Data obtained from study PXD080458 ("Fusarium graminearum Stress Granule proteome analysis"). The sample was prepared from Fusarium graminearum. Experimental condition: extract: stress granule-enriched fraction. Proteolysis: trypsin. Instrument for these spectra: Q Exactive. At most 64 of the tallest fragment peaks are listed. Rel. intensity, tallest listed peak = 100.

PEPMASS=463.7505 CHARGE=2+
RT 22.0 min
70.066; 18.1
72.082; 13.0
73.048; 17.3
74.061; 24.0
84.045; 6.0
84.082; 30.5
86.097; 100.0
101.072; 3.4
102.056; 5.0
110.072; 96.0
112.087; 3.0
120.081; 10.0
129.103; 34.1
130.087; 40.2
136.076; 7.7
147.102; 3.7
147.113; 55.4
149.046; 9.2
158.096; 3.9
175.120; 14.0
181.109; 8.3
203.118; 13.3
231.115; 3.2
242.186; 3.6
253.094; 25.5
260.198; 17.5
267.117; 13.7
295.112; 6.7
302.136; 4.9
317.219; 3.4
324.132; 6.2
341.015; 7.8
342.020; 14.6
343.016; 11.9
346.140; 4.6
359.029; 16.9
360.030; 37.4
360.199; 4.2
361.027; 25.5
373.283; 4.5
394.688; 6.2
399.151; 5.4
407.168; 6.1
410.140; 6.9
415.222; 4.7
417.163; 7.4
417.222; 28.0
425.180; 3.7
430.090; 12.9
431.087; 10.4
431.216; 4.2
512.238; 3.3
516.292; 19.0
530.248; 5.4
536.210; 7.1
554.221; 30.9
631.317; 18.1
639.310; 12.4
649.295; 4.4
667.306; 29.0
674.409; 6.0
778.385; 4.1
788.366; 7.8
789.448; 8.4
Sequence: HDATELIK
Match confidence: almost certain, 99%
Mods: none
Formula: C40H67N11O14
Theoretical neutral mass: 925.4869 Da
Intensity explained: 58%
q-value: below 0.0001
From protein: S-formylglutathione hydrolase (FUG_LOCUS103881, A0A4E9D4X9)
Position in protein: 326-333
Species: Gibberella zeae
Peak annotations: 147.113 = y1, 260.198 = y2, 373.283 = y3, 674.409 = y6, 253.094 = b2, 324.132 = b3, 425.180 = b4, 554.221 = b5, 667.306 = b6, 129.103 = y1-H2O, 130.087 = y1-NH3, 242.186 = y2-H2O, 407.168 = b4-H2O, 536.210 = b5-H2O, 649.295 = b6-H2O, 639.310 = a6, 302.136 = internal ATE, 415.222 = internal ATEL, 417.163 = internal DATE, 74.061 = immonium T, 84.045 = immonium E-H2O, 84.082 = immonium K-NH3, 86.097 = immonium L/I, 102.056 = immonium E, 110.072 = immonium H
Apparently also in the isolation window: M(ox)FDVGGQR/2 at m/z 463.21, with 175.120 = y1, 295.112 = b2, 360.199 = y3, 410.140 = b3, 417.222 = y4, 516.292 = y5, 631.317 = y6, 778.385 = y7